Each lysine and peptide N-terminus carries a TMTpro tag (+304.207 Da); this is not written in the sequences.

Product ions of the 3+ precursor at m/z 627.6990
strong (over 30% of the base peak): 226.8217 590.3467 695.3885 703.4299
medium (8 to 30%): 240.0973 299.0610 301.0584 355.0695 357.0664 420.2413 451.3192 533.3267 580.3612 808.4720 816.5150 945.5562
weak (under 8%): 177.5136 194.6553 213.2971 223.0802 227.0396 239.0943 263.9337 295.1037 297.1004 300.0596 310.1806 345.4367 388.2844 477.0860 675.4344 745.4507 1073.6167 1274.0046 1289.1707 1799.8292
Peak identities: 420.2413 b1; 451.3192 y1; 533.3267 b2; 580.3612 y2; 590.3467 b3; 675.4344 a4; 695.3885 y3; 703.4299 b4; 808.4720 y4; 816.5150 b5; 945.5562 b6; 1073.6167 b7
Likeliest peptide: DLGLIEQIDEK
Estimated probability: 0.99
Close rivals: none
Mods: only the fixed ones | Calculated monoisotopic mass: 1880.0752 Da | Precursor error: -0.0 ppm | Share of listed intensity explained: 54% | Bond coverage: 10 of 10 | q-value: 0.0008

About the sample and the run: Enzyme used for proteolysis: trypsin. The instrument was Orbitrap Fusion Lumos.